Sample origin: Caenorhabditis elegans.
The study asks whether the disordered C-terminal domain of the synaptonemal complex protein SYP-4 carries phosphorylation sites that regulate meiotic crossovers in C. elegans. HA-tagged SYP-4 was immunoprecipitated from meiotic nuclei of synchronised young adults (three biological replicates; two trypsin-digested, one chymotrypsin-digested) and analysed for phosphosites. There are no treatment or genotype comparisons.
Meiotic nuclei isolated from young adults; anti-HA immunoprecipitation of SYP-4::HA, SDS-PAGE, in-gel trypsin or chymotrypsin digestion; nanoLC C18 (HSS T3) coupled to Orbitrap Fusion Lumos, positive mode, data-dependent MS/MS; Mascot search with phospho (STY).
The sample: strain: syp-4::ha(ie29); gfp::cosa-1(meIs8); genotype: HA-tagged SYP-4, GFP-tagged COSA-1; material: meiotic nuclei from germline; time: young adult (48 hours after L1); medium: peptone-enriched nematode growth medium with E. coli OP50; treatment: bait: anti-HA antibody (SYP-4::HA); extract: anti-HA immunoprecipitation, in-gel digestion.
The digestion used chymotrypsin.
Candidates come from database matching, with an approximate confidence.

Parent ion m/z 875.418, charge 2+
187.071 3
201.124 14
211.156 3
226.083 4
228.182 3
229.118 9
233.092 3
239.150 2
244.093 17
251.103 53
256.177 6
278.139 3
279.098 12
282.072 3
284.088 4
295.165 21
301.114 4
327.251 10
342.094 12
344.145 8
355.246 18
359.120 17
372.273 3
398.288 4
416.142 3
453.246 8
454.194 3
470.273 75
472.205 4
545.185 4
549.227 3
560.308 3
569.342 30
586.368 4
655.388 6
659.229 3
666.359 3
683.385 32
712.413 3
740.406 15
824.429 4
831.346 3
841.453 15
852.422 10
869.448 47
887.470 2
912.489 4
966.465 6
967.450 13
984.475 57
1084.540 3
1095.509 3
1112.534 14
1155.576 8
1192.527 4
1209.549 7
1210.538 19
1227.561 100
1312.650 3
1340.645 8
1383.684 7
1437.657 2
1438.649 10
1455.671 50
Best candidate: RVVDVNGEDQDIDYL (confidence 0.99)
Modified residues: none
Calculated monoisotopic mass: 1748.8217 Da
Bond coverage: 12 of 14
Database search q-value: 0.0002
Source protein: Lamin-1 (lmn-1, Q21443)
Residues: 419-433
Taxon: Caenorhabditis elegans
Interpreted peaks: 187.071 = internal-GE, 201.124 = internal-DI-CO, 228.182 = a2, 229.118 = internal-DI, 239.150 = b2-NH3, 244.093 = internal-DQ, 251.103 = internal-DY-CO, 256.177 = b2, 279.098 = internal-DY, 295.165 = y2, 301.114 = internal-NGE, 327.251 = a3, 344.145 = internal-DID, 355.246 = b3, 359.120 = internal-DQD, 416.142 = internal-NGED, 453.246 = b4-NH3, 470.273 = b4, 472.205 = internal-DQDI, 569.342 = b5, 655.388 = a6, 666.359 = b6-NH3, 683.385 = b6, 712.413 = a7, 740.406 = b7, 841.453 = a8, 852.422 = b8-NH3, 869.448 = b8, 966.465 = b9-H2O, 967.450 = b9-NH3, 984.475 = b9, 1084.540 = a10, 1095.509 = b10-NH3, 1112.534 = b10, 1209.549 = b11-H2O, 1210.538 = b11-NH3, 1227.561 = b11, 1312.650 = a12, 1340.645 = b12, 1437.657 = b13-H2O, 1438.649 = b13-NH3, 1455.671 = b13